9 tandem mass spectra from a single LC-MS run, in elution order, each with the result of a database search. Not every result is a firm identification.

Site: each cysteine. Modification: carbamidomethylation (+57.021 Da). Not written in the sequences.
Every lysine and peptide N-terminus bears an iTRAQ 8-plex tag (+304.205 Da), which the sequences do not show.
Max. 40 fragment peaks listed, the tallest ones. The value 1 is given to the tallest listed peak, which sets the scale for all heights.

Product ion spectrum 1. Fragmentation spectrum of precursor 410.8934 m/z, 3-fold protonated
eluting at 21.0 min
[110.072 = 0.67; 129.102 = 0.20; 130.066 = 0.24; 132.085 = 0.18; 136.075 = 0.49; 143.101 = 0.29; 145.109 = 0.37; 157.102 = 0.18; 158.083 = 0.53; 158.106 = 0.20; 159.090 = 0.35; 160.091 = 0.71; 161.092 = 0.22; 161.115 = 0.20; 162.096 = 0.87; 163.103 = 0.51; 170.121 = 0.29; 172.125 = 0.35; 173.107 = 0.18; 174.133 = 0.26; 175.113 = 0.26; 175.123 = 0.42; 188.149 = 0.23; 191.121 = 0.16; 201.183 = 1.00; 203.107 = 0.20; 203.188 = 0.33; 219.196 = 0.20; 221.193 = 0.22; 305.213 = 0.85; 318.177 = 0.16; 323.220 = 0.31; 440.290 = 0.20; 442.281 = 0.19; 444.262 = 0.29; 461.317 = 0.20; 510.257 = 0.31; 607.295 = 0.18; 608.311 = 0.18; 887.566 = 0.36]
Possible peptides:
1) RYPGFMR, 0.90
Modified residues: only the fixed ones; Formula: C49[13C]7H87N16[15N]O12S; Mass error: -5.1 ppm; Intensity explained: 16%; Measured neutral mass: 1229.658 Da
Fragment annotation: 510.257 = y4, 607.295 = y5, 203.107 = y5³⁺, 461.317 = b1, 136.075 = Y immonium, 305.213 = whole tag

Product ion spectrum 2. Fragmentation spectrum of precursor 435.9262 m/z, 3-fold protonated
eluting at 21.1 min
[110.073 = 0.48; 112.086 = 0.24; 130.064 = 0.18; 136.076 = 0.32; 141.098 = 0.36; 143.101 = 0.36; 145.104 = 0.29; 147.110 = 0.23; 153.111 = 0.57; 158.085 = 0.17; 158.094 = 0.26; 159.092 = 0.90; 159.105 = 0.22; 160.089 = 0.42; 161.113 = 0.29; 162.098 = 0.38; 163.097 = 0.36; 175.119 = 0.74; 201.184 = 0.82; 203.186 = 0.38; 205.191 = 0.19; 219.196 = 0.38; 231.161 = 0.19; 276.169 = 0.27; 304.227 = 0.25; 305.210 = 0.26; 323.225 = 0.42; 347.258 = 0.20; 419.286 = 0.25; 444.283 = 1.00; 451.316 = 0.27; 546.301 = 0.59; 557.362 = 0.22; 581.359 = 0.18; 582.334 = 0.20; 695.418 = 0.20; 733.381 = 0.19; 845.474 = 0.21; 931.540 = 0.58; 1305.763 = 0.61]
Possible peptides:
1) RIWGNVTR, 0.99
Modified residues: only the fixed ones; Formula: C51[13C]7H96N19[15N]O14; Mass error: -4.0 ppm; Intensity explained: 29%; Measured neutral mass: 1304.757 Da
Fragment annotation: 175.119 = y1, 276.169 = y2, 546.301 = y5, 845.474 = y7, 231.161 = b1²⁺, 931.540 = b5, 158.094 = y1-NH3, 557.362 = b2-NH3, 112.086 = R-NH3 immonium, 159.092 = W immonium

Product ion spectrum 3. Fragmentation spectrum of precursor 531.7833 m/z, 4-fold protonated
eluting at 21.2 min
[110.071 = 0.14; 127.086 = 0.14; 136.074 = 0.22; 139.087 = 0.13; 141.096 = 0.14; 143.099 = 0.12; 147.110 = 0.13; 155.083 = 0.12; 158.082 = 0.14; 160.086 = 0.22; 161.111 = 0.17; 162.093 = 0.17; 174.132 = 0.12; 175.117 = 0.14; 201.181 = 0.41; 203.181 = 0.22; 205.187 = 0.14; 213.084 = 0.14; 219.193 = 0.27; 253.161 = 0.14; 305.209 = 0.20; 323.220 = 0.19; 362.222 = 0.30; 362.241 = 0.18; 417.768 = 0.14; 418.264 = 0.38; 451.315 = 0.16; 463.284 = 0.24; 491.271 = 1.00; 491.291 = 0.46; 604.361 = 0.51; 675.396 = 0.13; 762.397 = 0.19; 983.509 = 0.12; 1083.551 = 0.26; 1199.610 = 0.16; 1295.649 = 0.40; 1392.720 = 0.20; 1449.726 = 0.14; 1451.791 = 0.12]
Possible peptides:
1) QDLAQLMNSSGSHK, 0.45
2) something unlisted, 0.55
Measured neutral mass: 2123.104 Da
Fragment annotation: 451.315 = y1, 675.396 = y3, 1392.720 = b10, 1449.726 = b11, 110.071 = H immonium

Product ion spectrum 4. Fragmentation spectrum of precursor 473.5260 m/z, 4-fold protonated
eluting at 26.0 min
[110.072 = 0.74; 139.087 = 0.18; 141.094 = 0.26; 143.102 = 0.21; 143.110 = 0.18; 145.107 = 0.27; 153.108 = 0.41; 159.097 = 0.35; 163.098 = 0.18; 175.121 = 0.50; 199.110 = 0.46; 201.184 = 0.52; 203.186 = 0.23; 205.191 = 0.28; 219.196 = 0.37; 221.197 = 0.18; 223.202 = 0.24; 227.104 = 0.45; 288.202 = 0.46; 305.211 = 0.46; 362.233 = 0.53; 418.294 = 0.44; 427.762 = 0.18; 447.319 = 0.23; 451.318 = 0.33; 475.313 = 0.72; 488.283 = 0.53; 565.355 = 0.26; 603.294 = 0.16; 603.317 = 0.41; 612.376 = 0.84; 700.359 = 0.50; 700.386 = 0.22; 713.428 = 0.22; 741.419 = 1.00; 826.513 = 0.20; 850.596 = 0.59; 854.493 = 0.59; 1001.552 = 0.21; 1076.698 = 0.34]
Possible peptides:
1) GIHELFVPENK, 0.99
Modified residues: only the fixed ones; Formula: C73[13C]14H139N21[15N]2O23; Mass error: -4.0 ppm; Intensity explained: 42%; Measured neutral mass: 1890.075 Da
Fragment annotation: 451.318 = y1, 565.355 = y2, 362.233 = b1, 475.313 = b2, 612.376 = b3, 741.419 = b4, 854.493 = b5, 427.762 = b5²⁺, 700.386 = y9-NH3²⁺, 447.319 = a2, 713.428 = a4, 826.513 = a5, 110.072 = H immonium, 305.211 = whole tag

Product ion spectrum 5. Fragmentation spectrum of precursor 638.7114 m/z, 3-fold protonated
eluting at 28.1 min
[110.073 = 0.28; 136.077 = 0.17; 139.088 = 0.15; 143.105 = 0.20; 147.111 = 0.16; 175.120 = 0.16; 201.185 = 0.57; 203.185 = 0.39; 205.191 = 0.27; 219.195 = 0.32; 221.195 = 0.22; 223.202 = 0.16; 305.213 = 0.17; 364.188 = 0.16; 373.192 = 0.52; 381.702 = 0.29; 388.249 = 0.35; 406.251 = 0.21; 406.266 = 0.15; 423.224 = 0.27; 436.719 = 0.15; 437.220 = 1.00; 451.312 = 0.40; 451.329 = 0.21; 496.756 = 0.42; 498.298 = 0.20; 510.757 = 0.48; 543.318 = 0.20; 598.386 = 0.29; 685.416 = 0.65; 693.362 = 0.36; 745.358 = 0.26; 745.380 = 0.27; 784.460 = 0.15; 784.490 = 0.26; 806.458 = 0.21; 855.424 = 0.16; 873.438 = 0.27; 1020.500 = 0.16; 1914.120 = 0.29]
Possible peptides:
1) KEELIGIAYNR, 0.90
Modified residues: only the fixed ones; Formula: C72[13C]14H144N22[15N]2O24; Mass error: -3.8 ppm; Intensity explained: 13%; Measured neutral mass: 1913.112 Da
Fragment annotation: 175.120 = y1, 693.362 = y6, 806.458 = y7, 498.298 = b3²⁺, 1914.120 = precursor, 136.077 = Y immonium, 305.213 = whole tag

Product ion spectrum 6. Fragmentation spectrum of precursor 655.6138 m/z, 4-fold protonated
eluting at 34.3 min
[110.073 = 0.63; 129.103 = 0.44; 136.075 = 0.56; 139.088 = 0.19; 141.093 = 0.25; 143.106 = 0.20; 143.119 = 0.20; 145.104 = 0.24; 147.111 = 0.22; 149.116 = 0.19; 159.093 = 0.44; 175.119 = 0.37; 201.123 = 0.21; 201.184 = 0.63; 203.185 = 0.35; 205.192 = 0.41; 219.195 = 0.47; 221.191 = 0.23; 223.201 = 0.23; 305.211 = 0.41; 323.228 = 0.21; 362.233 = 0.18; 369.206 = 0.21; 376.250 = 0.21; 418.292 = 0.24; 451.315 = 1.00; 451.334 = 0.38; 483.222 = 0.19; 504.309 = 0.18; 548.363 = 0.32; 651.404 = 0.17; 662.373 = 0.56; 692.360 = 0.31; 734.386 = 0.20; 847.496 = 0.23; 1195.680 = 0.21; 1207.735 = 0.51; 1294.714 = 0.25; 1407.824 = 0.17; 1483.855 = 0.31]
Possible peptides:
1) IEDIKFELENEAEK, 0.90
Modified residues: only the fixed ones; Formula: C96[13C]21H191N26[15N]3O37; Mass error: -11.8 ppm; Intensity explained: 25%; Measured neutral mass: 2618.426 Da
Fragment annotation: 451.315 = y1, 651.404 = y3, 418.292 = b1, 662.373 = b3, 1207.735 = b5, 1483.855 = b7, 305.211 = whole tag

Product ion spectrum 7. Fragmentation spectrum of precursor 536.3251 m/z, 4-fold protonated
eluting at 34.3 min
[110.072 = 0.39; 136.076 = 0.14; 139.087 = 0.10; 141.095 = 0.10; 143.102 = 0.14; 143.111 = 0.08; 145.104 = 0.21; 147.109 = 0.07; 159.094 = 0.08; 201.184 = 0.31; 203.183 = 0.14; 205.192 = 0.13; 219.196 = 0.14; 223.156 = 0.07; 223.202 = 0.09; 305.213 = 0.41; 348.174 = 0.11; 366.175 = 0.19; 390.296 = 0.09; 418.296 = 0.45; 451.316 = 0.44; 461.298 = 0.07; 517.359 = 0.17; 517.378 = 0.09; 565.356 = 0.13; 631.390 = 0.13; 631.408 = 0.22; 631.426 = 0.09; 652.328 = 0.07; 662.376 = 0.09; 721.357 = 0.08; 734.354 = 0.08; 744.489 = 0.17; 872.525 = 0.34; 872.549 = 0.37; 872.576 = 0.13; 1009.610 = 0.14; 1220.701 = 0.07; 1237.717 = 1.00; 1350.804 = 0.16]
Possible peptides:
1) LVNLQHLDLLNNK, 0.99
Modified residues: only the fixed ones; Formula: C82[13C]14H164N26[15N]2O26; Mass error: -3.2 ppm; Intensity explained: 60%; Measured neutral mass: 2141.271 Da
Fragment annotation: 451.316 = y1, 565.356 = y2, 418.296 = b1, 517.359 = b2, 631.408 = b3, 744.489 = b4, 872.549 = b5, 1009.610 = b6, 1237.717 = b8, 1350.804 = b9, 662.376 = y3-NH3, 1220.701 = b8-NH3, 390.296 = a1, 366.175 = internal HLD, 110.072 = H immonium, 305.213 = whole tag

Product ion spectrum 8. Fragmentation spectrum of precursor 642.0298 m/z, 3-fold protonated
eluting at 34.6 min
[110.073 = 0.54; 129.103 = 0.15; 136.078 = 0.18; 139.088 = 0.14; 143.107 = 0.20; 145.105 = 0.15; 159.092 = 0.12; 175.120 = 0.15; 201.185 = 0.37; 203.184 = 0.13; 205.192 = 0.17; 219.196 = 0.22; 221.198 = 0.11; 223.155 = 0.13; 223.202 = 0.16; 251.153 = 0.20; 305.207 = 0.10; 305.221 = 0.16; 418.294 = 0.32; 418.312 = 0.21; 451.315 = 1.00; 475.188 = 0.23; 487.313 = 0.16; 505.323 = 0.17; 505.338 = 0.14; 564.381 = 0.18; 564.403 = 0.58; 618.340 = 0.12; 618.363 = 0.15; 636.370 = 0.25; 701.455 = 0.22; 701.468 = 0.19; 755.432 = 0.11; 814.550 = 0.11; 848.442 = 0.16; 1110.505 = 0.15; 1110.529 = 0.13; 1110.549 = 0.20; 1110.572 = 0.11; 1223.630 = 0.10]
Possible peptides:
1) ISMPDFDLHLK, 0.99
Modified residues: only the fixed ones; Formula: C74[13C]14H142N20[15N]2O23S; Mass error: -3.8 ppm; Intensity explained: 47%; Measured neutral mass: 1923.068 Da
Fragment annotation: 451.315 = y1, 564.403 = y2, 701.455 = y3, 814.550 = y4, 418.294 = b1, 505.323 = b2, 636.370 = b3, 848.442 = b5, 1110.549 = b7, 1223.630 = b8, 487.313 = b2-H2O, 618.363 = b3-H2O, 110.073 = H immonium

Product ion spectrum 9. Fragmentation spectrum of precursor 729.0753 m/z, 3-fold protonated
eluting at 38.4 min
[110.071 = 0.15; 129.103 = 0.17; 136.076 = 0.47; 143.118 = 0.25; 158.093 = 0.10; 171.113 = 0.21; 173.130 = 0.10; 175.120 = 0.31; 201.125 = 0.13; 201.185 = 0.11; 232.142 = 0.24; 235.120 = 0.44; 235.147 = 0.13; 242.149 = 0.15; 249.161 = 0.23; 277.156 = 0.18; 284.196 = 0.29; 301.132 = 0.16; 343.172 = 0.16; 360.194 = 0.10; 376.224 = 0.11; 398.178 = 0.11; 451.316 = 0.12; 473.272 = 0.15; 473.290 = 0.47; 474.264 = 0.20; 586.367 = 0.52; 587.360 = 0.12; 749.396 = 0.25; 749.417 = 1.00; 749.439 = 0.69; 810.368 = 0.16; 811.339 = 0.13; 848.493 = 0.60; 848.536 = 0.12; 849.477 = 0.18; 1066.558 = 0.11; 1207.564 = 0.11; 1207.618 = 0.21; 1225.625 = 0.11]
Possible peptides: none found
Measured neutral mass: 2184.204 Da

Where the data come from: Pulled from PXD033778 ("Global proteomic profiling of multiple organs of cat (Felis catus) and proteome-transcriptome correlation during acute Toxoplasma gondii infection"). The sample is from Felis catus. Cleavage enzyme: trypsin. The data come from TripleTOF 5600.